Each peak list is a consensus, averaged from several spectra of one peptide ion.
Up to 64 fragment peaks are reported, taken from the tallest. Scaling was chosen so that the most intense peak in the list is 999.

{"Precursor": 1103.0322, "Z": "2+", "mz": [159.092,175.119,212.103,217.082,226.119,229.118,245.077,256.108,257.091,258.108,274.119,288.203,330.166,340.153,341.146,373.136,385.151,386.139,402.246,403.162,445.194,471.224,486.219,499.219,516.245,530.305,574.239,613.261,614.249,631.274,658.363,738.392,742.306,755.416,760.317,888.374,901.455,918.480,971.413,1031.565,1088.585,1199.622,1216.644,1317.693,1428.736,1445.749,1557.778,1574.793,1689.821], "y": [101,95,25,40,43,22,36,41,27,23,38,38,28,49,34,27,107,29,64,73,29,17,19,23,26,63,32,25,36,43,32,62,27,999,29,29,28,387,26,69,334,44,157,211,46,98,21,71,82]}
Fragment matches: 175.12 -> y1 | 288.20 -> y2 | 402.25 -> y3 | 530.31 -> y4 | 658.36 -> y5 | 755.42 -> y6 | 918.48 -> y7 | 1031.57 -> y8 | 1088.59 -> y9 | 1216.64 -> y10 | 1317.69 -> y11 | 1445.75 -> y12 | 1574.79 -> y13 | 1689.82 -> y14 | 274.12 -> b2 | 403.16 -> b3 | 516.25 -> b4 | 631.27 -> b5 | 760.32 -> b6 | 888.37 -> b7 | 738.39 -> y6-NH3 | 901.46 -> y7-NH3 | 1199.62 -> y10-NH3 | 1428.74 -> y12-NH3 | 1557.78 -> y13-NH3 | 256.11 -> b2-H2O | 385.15 -> b3-H2O | 613.26 -> b5-H2O | 742.31 -> b6-H2O | 971.41 -> b8-H2O | 217.08 -> internal-SE | 226.12 -> internal-PQ | 229.12 -> internal-LD | 245.08 -> internal-DE | 258.11 -> internal-EQ | 330.17 -> internal-SEL | 373.14 -> internal-DEQ | 445.19 -> internal-SELD | 486.22 -> internal-LDEQ | 159.09 -> W immonium
Shortlist:
1) WSELDEQTQGLYPQQNLR - 99%
Modifications: none
Share of listed intensity explained: 93%
Order not shown by the fragments: W1-S2

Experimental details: Sample from Escherichia coli. Fragmentation was done with HCD.